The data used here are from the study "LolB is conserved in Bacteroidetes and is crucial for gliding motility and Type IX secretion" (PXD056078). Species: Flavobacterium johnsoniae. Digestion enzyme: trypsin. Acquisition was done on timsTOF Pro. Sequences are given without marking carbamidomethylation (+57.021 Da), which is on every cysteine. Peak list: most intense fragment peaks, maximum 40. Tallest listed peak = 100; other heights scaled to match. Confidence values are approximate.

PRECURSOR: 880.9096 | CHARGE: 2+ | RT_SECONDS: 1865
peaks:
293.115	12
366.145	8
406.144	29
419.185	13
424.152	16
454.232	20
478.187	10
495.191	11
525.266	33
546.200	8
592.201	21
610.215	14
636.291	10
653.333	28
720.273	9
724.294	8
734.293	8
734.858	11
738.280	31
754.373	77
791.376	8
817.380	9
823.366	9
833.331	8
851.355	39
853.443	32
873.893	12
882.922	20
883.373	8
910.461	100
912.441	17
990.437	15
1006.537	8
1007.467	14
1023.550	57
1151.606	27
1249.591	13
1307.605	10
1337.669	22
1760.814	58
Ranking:
#1 EYMADQLGVTQAGYSK | very strong
Mass error: -2.3 ppm
Matched intensity: 84%
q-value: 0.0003
Annotated peaks: 910.461 y9+, 754.373 y7+, 1760.814 precursor+, 1023.550 y10+, 851.355 b7+, 525.266 y5+, 853.443 y8+, 738.280 b6+, 406.144 b3-H2O+, 653.333 y6+, 1151.606 y11+, 1337.669 y13+, 592.201 b5-H2O+, 454.232 y4+, 424.152 b3+, 990.437 b9-NH3+, 1007.467 b9+, 610.215 b5+, 1249.591 y12-NH3+, 293.115 b2+, 734.858 y14++, 495.191 b4+, 636.291 y6-NH3+, 1307.605 b12+, 823.366 a7+, 720.273 b6-H2O+, 1006.537 y10-NH3+